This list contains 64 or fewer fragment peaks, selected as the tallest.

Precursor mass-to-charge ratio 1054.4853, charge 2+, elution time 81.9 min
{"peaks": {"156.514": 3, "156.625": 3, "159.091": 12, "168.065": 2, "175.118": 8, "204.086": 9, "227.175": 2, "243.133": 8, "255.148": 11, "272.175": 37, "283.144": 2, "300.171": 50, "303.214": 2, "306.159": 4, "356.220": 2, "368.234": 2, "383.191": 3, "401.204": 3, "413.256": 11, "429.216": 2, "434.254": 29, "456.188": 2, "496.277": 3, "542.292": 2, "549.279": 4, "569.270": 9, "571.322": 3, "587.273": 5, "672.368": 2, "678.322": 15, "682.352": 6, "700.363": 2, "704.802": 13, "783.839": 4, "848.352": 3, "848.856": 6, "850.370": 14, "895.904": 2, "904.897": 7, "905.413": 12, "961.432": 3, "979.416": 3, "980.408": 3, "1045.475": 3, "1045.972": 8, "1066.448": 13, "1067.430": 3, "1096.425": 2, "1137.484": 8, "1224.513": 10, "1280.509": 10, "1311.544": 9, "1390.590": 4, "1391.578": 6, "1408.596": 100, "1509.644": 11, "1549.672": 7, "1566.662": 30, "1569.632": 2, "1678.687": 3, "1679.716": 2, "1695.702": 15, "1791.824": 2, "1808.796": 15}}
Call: WLLEGTPSSASEGDEDMRK (confidence 0.99)
Mods: none; Elemental formula: C88H138N24O34S; Theoretical neutral mass: 2106.9528 Da; Matched intensity: 79%; From protein: Paralemmin-1 (Palm, Q9Z0P4); Residues: 54-72; Neutral mass: 2106.956 Da; Stretches of unproven order: G13-D14, R18-K19
Assignments: {"y2 +RK": 303.214, "y3 +M": 434.254, "y4 +D": 549.279, "y5 +E": 678.322, "y7 +GD": 850.370, "y8 +E": 979.416, "y9 +S": 1066.448, "y10 +A": 1137.484, "y11 +S": 1224.513, "y12 +S": 1311.544, "y13 +P": 1408.596, "y13(2+)": 704.802, "y14 +T": 1509.644, "y15 +G": 1566.662, "y15(2+)": 783.839, "y16 +E": 1695.702, "y16(2+)": 848.352, "y17 +L": 1808.796, "y17(2+)": 904.897, "y18(2+) +L": 961.432, "b2 +WL": 300.171, "b3 +L": 413.256, "b4 +E": 542.292, "b6 +GT": 700.363, "y13-18": 1390.590, "y13-17": 1391.578, "y16-17": 1678.687, "y17-18(2+)": 895.904, "b6-18": 682.352, "a2": 272.175, "a6": 672.368, "prec-18(2+)": 1045.475, "prec-17(2+)": 1045.972, "int. LL": 227.175, "int. LE": 243.133, "int. LLE": 356.220, "int. LEGT": 401.204, "imm W": 159.091}

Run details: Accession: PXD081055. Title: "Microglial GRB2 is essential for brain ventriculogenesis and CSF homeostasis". Species: Mus musculus. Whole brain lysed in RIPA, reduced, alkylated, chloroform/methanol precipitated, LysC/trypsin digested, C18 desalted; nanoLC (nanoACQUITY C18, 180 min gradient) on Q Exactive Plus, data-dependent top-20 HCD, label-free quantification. Sample conditions: material: whole brain; genotype: wild type (Grb2 fl/fl control). Enzyme: trypsin. MS/MS on Q Exactive Plus, fragmentation by HCD.